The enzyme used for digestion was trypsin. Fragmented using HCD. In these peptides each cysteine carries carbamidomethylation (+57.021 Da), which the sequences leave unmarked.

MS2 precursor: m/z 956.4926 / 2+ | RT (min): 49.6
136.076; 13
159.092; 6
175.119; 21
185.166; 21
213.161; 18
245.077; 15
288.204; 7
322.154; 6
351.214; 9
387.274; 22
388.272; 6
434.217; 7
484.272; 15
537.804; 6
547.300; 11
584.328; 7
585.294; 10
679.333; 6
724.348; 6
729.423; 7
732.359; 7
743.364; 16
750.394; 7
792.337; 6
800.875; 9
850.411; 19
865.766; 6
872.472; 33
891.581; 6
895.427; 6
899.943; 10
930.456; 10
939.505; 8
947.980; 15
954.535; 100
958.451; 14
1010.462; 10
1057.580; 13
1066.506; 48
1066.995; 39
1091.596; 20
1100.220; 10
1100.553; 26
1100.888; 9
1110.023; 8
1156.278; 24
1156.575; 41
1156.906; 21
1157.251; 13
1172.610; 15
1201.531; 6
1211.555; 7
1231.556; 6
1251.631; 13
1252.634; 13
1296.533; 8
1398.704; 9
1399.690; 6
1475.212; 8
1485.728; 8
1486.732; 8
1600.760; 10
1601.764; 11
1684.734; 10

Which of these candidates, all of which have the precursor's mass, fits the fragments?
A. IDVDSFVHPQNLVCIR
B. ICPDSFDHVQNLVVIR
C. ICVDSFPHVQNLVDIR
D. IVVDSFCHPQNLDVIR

Answer: D
Matching the b and y ions to the spectrum gives 4 for A, 4 for B, 5 for C and 16 for D.

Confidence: 99%
What each peak is:
mz,ion
175.119,y1+
185.166,a2+
213.161,b2+
288.204,y2+
387.274,y3+
729.423,y6+
743.364,y12++
800.875,y13++
850.411,y14++
899.943,y15++
930.456,a8+
947.980,precursor-NH3++
954.535,y8+
958.451,b8+
1091.596,y9+
1251.631,y10+
1252.634,y10+ isotope
1398.704,y11+
1485.728,y12+
1486.732,y12+ isotope
1600.760,y13+
1601.764,y13+ isotope